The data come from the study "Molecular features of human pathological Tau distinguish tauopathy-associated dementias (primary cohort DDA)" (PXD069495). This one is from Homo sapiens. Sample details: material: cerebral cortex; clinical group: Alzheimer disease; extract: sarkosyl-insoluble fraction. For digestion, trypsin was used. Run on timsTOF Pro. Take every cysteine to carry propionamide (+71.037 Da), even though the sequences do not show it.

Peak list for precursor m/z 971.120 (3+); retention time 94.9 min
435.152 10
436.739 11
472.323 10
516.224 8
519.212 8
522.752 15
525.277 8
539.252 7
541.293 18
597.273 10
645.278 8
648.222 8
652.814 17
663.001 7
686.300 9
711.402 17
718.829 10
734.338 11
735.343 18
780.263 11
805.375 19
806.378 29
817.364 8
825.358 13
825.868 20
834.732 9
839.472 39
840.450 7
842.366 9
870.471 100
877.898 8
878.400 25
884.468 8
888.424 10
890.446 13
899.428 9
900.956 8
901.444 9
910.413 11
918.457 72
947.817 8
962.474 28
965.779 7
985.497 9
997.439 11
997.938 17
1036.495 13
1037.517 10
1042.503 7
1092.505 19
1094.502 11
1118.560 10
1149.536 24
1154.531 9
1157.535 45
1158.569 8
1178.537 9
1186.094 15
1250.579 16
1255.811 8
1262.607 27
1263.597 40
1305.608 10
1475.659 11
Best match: VPSSYAEALCGLCGNFN[Deamidated]GDPADDLALR 0.98
PTMs: deamidation on N17
Matched intensity: 43%
Bonds covered: 13 of 26
Source protein: IgGFc-binding protein (FCGBP, Q9Y6R7)
Protein positions: 991-1017
Species: Homo sapiens
Residues whose order the peaks leave open: V1-E7, G14-N15, P20-D23, L24-R27
Peak identities:
435.152: int. FN[Deamidated]GD
472.323: y4
652.814: y12²⁺
734.338: b7
805.375: b8
825.358: y15²⁺
870.471: y8
910.413: y17²⁺
918.457: b9
985.497: y9
997.439: y18²⁺
997.938: y18²⁺+i
1042.503: y10
1092.505: b10
1149.536: b11
1157.535: y11
1262.607: b12
1305.608: y24-H2O²⁺
1475.659: y14